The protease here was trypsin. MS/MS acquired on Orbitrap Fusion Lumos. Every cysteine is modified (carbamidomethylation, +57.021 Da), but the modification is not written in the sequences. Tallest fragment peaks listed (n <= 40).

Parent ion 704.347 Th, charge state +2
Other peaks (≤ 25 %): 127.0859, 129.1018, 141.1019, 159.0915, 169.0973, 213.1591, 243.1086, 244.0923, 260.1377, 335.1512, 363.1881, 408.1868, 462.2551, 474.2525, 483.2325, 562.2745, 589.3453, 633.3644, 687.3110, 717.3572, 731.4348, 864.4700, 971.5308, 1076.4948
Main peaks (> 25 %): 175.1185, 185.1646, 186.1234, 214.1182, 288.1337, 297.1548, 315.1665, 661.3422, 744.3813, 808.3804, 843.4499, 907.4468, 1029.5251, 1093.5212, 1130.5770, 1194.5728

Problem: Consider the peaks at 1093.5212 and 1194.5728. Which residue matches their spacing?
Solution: Peak-to-peak difference 101.0516; matches threonine (T), residue mass 101.0477.

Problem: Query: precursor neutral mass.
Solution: From (m/z − 1.00728) × 2 we get 1406.679 Da.

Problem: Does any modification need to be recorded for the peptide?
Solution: Affirmative: oxidation on M6.

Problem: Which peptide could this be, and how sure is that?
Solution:
1. NVTWVM[Oxidation]VNLCR, firm

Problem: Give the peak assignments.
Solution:
- y1, 175.1185
- y2, 335.1512
- y4, 562.2745
- y5, 661.3422
- y6, 808.3804
- y7, 907.4468
- y8, 1093.5212
- y9, 1194.5728
- b2, 214.1182
- b3, 315.1665
- y6-CH4SO, 744.3813
- y7-CH4SO, 843.4499
- y8-CH4SO, 1029.5251
- y8-NH3, 1076.4948
- y9-CH4SO, 1130.5770
- b3-H2O, 297.1548
- b4-H2O, 483.2325
- a2, 186.1234
- internal TW-CO, 260.1377
- internal TW, 288.1337
- imm(W), 159.0915

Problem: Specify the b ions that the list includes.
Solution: b2 and b3.

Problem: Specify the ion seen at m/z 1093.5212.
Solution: mz=1093.5212; ion=y8; description=the last 8 residues (WVMVNLCR), charge 1+

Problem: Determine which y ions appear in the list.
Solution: y1, y2, y4, y5, y6, y7, y8 and y9.